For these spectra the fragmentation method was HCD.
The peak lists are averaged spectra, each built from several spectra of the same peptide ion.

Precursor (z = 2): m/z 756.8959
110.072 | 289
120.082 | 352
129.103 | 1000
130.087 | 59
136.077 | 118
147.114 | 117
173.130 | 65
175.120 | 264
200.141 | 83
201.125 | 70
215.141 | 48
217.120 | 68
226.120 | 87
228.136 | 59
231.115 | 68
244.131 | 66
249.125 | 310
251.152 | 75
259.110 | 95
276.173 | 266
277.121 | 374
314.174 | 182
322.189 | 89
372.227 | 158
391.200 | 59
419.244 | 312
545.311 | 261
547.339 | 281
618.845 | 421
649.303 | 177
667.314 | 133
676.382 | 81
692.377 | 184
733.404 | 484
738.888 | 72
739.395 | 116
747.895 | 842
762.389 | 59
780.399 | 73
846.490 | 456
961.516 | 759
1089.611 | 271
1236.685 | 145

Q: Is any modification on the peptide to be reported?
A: Negative.

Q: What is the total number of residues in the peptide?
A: It contains 12 residues.

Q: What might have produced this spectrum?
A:
  EFFKDLGEKPFR - confident, 99%

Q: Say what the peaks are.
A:
ion	m/z
imm(F)	120.082
y1	175.120
internal KD	244.131
a2	249.125
b2-H2O	259.110
internal FK	276.173
b2	277.121
y2	322.189
internal FKD	391.200
y3	419.244
y9²⁺	545.311
y4	547.339
y10²⁺	618.845
b5-H2O	649.303
b5	667.314
y5	676.382
y11²⁺	692.377
y6	733.404
parent-H2O²⁺	747.895
b6-H2O	762.389
b6	780.399
y7	846.490
y8	961.516
y9	1089.611
y10	1236.685

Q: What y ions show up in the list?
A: y1, y2, y3, y4, y5, y6, y7, y8, y9, y10 and y11.